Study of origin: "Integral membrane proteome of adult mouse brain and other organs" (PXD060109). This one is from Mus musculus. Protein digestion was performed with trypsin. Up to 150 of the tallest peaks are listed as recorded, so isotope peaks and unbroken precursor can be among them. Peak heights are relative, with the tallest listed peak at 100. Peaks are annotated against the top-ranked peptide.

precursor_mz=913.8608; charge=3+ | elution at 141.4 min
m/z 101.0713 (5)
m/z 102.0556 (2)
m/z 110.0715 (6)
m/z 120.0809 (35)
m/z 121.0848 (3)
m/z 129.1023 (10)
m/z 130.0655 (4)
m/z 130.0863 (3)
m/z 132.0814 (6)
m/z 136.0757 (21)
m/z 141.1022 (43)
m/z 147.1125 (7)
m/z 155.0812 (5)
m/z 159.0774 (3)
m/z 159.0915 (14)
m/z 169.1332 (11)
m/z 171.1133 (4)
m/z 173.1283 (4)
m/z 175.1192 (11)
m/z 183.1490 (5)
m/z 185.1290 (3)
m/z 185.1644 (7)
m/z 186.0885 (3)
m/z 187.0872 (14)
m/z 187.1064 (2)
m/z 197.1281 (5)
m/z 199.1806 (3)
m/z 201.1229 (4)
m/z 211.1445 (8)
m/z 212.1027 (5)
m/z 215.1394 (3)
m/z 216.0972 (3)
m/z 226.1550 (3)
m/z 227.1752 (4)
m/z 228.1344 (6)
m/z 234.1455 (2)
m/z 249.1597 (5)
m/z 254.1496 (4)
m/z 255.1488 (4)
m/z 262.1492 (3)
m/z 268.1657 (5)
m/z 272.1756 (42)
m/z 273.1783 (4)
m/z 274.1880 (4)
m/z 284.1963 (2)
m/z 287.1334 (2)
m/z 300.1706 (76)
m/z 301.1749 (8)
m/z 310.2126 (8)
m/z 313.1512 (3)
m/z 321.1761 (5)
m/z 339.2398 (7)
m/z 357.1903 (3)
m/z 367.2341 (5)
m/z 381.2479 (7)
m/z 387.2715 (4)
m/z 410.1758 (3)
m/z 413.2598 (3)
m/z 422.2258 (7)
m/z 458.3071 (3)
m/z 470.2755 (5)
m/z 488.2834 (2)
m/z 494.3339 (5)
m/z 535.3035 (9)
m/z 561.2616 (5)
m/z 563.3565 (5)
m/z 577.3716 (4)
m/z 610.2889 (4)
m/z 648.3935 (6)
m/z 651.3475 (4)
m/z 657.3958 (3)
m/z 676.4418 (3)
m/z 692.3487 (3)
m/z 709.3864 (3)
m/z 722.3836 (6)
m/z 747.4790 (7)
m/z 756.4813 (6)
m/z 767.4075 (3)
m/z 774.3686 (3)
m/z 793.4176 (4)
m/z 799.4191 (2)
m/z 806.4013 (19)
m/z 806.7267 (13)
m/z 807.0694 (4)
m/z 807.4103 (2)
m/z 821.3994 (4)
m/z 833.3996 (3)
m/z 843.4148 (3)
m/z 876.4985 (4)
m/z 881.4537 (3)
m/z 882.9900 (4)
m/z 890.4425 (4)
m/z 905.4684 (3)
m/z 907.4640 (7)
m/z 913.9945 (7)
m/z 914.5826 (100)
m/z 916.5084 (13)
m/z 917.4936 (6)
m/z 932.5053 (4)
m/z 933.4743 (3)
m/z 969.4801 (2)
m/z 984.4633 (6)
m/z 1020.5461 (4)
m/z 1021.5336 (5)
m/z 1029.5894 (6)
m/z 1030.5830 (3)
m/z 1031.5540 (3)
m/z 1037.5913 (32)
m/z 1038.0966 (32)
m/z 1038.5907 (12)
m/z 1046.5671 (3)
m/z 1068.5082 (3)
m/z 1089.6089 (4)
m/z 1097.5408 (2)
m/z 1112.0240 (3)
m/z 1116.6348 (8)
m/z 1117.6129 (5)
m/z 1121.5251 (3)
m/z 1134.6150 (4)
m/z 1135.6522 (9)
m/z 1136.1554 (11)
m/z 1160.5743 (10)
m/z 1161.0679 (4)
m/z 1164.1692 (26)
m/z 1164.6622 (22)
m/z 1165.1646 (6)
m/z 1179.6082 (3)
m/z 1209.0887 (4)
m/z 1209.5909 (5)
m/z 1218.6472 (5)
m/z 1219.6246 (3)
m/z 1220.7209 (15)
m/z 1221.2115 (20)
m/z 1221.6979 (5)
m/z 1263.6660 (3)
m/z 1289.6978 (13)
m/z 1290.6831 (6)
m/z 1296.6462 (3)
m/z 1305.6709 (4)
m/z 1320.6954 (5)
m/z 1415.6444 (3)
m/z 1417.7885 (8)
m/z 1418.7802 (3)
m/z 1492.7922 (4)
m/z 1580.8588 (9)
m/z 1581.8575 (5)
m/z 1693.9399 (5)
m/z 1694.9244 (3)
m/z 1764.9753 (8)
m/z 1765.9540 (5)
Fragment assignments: {"147.1125": "y1", "234.1455": "y2", "321.1761": "y3", "422.2258": "y4", "535.3035": "y5", "648.3935": "y6", "876.4985": "y8", "488.2834": "y9++", "1089.6089": "y10", "1218.6472": "y11", "1289.6978": "y12", "1417.7885": "y13", "709.3864": "y13++", "1580.8588": "y14", "1693.9399": "y15", "932.5053": "y17++", "1037.5913": "y19++", "1135.6522": "y21++", "1164.1692": "y22++", "1220.7209": "y23++", "300.1706": "b2", "413.2598": "b3", "470.2755": "b4", "1764.9753": "b16", "882.9900": "b16++", "129.1023": "y1-H2O", "130.0863": "y1-NH3", "272.1756": "a2", "155.0812": "int. GP", "169.1332": "int. PV-CO", "171.1133": "int. IG", "183.1490": "int. PL-CO", "197.1281": "int. PV", "199.1806": "int. IL-CO", "211.1445": "int. PL", "215.1394": "int. LT", "227.1752": "int. IL", "254.1496": "int. GPV", "268.1657": "int. IGP", "284.1963": "int. LVA", "310.2126": "int. VPL", "357.1903": "int. WIG", "367.2341": "int. IGPV", "381.2479": "int. PLVA", "494.3339": "int. PLVAL", "577.3716": "int. PVPLVA", "657.3958": "int. PLVALY", "102.0556": "immonium E", "136.0757": "immonium Y", "159.0915": "immonium W", "273.1783": "a2 M+1", "301.1749": "b2 M+1", "1038.0966": "y19++ M+1", "1038.5907": "y19++ M+2", "1136.1554": "y21++ M+1", "1164.6622": "y22++ M+1", "1165.1646": "y22++ M+2", "1418.7802": "y13 M+1", "1581.8575": "y14 M+1"}
Likeliest peptide: LWIGPVPLVALYKAENVEVILTSSK
Certainty: 99%
Mods: none; Elemental formula: C130H211N29O35; Calculated monoisotopic mass: 2738.5622 Da; Error: -0.6 ppm; Share of listed intensity explained: 48%; Neutral mass: 2738.561 Da; Residues whose order the peaks leave open: L1-W2, P5-V6, P7-L8, V9-A10, E18-V19
Probably co-isolated: IAPNTPQLADLIATGFSIC(cam)GQIAIVR, 3+, precursor 913.83. Ions: y1 175.1192, b2 185.1290, y2 274.1880, y3 387.2715, y4 458.3071, b7 722.3836, y8 916.5084, b10 1021.5336, y9 1029.5894, b11 1134.6150, y14 1492.7922